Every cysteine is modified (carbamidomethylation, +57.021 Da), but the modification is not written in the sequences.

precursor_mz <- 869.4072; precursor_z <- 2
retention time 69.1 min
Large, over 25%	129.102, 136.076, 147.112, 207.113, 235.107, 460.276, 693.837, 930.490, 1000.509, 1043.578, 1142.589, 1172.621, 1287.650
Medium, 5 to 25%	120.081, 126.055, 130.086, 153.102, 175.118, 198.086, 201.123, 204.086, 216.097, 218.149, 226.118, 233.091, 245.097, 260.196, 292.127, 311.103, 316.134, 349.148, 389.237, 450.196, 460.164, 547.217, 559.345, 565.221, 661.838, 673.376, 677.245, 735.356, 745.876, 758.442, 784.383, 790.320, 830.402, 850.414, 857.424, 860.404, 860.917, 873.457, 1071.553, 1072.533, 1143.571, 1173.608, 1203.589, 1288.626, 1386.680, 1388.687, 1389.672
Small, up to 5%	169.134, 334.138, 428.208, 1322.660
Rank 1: YSTPM(+15.99)AAGLTYNYAAK
Probability correct: 0.90
Modified residues: oxidation on M5
Calculated monoisotopic mass: 1736.8080 Da
Error: -4.7 ppm
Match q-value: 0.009
Measured neutral mass: 1736.800 Da
Peak identities: 129.102 [y1-H2O] | 130.086 [y1-NH3] | 136.076 [Y immonium] | 147.112 [y1] | 201.123 [y2-NH3] | 218.149 [y2] | 233.091 [b2-H2O] | 316.134 [internal-PM(+15.99)A] | 334.138 [b3-H2O] | 349.148 [internal-NYA] | 661.838 [y13-CH4SO(2+)] | 693.837 [y13(2+)] | 735.356 [y14-H2O(2+)] | 830.402 [y7] | 860.404 [precursor-H2O(2+)] | 1000.509 [y9] | 1071.553 [y10] | 1142.589 [y11] | 1386.680 [y13]

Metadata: The proteins were cleaved with trypsin.